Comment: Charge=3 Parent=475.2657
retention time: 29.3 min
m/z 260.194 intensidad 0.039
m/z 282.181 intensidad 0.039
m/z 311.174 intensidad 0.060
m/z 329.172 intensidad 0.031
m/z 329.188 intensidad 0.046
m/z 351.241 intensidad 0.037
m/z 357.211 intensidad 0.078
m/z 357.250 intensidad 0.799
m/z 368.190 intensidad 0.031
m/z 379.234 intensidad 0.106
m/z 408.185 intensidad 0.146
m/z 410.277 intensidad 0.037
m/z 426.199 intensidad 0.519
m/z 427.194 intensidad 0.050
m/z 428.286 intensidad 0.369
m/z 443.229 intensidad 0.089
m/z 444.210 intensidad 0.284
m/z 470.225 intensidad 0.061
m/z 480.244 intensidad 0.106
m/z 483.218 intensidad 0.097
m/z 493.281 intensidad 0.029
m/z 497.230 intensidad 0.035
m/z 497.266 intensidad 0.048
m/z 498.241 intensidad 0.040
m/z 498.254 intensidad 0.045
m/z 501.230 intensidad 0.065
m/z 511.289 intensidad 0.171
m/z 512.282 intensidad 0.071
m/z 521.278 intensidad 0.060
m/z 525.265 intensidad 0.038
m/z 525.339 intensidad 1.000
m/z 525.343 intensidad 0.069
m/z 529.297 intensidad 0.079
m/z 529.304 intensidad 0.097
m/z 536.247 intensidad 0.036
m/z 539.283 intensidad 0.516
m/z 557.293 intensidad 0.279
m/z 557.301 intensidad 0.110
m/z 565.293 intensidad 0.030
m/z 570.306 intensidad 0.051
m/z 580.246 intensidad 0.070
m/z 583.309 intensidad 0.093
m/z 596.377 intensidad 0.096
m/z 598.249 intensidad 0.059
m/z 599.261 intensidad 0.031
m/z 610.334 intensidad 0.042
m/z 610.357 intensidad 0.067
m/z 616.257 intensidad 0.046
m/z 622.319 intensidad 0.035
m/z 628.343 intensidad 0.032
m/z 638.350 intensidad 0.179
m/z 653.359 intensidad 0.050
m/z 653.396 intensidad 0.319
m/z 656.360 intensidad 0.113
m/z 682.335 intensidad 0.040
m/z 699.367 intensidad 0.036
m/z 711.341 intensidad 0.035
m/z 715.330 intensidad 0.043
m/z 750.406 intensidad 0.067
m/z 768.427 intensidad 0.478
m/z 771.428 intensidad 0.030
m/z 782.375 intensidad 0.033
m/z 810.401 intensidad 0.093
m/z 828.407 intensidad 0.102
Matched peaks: 260.19 [y2 +IK], 357.25 [y3 +P], 428.29 [y4 +A], 525.34 [y5 +P], 596.38 [y6 +A], 653.40 [y7 +G], 768.43 [y8 +D], 444.21 [b4], 557.29 [b5 +I], 656.36 [b6 +V], 828.41 [b8 +DG], 410.28 [y4-H2O], 750.41 [y8-H2O], 311.17 [b3-H2O], 426.20 [b4-H2O], 539.28 [b5-H2O], 638.35 [b6-H2O], 810.40 [b8-H2O], 525.27 [b11-H2O++], 529.30 [a5], 282.18 [API internal], 357.21 [KDI internal], 379.23 [PAPI internal]
First choice: EAKDIVDGAPAPIK
Match probability: 0.99
PTMs: none | Theoretical neutral mass: 1422.7718 Da | Cleavages seen: 9 of 13 | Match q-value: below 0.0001

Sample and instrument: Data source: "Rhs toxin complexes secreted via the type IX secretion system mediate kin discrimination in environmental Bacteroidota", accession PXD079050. Species sampled: Chryseobacterium nematophagum. Experimental condition: material: culture supernatant (secreted proteins); time: overnight culture; extract: TCA precipitation. The protease here was trypsin. Recorded on timsTOF HT.